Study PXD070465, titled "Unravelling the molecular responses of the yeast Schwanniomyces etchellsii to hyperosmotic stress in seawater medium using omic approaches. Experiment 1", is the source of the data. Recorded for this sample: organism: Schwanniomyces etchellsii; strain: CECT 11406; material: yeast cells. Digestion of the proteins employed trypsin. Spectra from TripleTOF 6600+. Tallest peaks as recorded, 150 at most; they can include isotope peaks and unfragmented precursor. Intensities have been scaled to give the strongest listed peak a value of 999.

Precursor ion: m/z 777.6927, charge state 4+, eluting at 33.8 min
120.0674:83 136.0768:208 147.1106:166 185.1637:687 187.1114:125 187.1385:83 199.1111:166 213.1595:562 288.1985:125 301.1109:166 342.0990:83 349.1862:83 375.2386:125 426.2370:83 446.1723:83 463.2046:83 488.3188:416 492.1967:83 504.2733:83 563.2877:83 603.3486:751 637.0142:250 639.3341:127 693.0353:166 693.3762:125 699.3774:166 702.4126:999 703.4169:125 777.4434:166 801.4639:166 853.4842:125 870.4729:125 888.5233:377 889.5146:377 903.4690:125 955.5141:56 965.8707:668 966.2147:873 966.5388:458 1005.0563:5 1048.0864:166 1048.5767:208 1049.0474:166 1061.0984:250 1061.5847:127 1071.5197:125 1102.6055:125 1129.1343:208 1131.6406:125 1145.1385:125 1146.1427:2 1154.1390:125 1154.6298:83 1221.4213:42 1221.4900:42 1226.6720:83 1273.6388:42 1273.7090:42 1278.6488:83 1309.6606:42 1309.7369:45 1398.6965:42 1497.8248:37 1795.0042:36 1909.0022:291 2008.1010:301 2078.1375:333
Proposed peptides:
#1 VIPELNGKLTGMSLRVPTVDVSVVDLTVR | 90%
Theoretical neutral mass: 3106.7424 Da
Mass error: -0.2 ppm
Explained intensity: 42%
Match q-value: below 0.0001
Precursor neutral mass: 3106.742 Da
Fragment annotation:
mz,ion
185.16,a(2)
213.16,b(2)
375.24,y(3)
488.32,y(4)
603.35,y(5)
702.41,y(6)
703.42,y(6) 13C
888.52,y(8)
965.87,y(27)+++
1061.10,b(20)++
1102.61,y(10)
1129.13,y(21)++
1145.14,b(22)-H2O++
1154.14,b(22)++